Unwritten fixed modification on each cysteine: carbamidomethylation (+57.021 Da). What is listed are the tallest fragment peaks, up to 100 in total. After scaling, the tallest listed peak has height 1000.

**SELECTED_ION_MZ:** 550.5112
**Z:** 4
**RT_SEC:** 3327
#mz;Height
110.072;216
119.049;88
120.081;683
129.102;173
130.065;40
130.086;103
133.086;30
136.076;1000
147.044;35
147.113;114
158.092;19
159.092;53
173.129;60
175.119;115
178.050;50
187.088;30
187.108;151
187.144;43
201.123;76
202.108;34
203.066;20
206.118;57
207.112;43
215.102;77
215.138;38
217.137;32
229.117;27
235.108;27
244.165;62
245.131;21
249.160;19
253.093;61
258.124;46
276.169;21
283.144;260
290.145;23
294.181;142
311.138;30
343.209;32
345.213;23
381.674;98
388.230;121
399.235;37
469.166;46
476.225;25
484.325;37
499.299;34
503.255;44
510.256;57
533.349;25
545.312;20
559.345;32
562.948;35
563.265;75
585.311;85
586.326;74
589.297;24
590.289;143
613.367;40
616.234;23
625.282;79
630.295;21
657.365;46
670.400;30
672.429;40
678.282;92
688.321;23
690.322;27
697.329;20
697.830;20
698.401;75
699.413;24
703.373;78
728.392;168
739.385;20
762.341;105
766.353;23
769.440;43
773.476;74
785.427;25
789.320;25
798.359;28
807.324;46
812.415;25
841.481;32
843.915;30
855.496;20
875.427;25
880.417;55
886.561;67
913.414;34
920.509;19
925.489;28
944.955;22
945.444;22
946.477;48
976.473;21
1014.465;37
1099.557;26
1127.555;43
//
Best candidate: YFSDFRPYFTIHDSEFK [confident]
PTMs: none
Theoretical neutral mass: 2198.0109 Da
Mass error: +2.2 ppm
Bonds covered: 10 of 16
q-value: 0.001
From protein: Protein DENND6A (DENND6A, Q8IWF6)
Residues: 321-337
Precursor neutral mass: 2198.016 Da
Labelled peaks:
imm H 110.072
imm F 120.081
y1-H2O 129.102
y1-NH3 130.086
imm Y 136.076
y1 147.113
TI-CO internal 187.144
SD internal 203.066
FS-CO internal 207.112
TI internal 215.138
FS internal 235.108
HD internal 253.093
y2-H2O 276.169
a2 283.144
y2 294.181
b2 311.138
y6++ 381.674
HDSE internal 469.166
y4 510.256
y13+++ 562.948
y5 625.282
y15+++ 630.295
y6 762.341
b6-H2O 798.359
y13++ 843.915
y7 875.427
b7 913.414
y15++ 944.955
y8 976.473

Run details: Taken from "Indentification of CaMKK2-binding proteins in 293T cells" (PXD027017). Material from Homo sapiens was analysed. Experimental condition: strain: HEK293T; material: cells; genotype: overexpression of Flag-CaMKK2; treatment: pull-down with bait Flag-CaMKK2; extract: anti-Flag immunoprecipitate. The proteins underwent trypsin digestion. Mass spectrometer Q Exactive, fragmentation HCD.